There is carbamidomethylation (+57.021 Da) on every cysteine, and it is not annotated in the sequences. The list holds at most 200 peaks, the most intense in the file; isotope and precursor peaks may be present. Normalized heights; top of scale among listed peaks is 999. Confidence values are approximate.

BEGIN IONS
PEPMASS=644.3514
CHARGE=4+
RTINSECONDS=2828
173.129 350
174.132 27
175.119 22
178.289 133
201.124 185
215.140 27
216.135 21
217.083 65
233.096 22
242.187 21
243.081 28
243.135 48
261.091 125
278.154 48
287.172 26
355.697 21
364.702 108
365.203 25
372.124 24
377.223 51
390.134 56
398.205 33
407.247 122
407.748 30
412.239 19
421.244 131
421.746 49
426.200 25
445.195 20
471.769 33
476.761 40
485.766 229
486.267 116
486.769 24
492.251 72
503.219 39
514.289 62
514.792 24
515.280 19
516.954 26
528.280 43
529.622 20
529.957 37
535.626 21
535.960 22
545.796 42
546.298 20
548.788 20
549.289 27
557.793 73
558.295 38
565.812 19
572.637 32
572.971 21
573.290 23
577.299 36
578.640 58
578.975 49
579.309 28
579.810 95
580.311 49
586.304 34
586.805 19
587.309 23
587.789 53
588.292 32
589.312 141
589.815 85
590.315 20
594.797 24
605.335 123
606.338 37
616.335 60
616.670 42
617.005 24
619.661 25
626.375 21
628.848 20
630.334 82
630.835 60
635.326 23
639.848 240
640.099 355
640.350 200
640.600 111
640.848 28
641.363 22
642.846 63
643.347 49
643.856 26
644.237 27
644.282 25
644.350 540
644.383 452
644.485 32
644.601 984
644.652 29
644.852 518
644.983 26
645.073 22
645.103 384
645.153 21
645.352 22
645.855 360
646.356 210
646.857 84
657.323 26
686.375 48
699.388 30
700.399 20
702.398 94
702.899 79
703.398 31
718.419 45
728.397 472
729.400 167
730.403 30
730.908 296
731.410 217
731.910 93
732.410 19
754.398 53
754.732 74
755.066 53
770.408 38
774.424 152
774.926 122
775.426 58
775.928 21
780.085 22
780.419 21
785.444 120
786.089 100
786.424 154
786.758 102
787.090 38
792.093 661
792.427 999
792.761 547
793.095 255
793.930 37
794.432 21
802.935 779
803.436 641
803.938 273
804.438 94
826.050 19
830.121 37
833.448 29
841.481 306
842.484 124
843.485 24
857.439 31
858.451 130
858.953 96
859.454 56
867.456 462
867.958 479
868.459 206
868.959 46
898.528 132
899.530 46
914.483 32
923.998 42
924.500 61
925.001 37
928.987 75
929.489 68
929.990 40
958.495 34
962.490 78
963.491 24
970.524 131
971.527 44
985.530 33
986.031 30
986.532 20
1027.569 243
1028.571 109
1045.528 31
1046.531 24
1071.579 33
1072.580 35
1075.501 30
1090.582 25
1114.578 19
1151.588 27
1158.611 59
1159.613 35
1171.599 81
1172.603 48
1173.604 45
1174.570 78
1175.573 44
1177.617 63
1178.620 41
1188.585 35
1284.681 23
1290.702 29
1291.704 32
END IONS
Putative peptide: no reliable match

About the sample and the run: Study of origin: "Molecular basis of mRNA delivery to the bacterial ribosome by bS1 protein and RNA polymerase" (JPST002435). Sample organism: Escherichia coli. The proteins were cleaved with trypsin. Tandem mass spectra were obtained on Orbitrap Fusion Lumos by means of HCD fragmentation.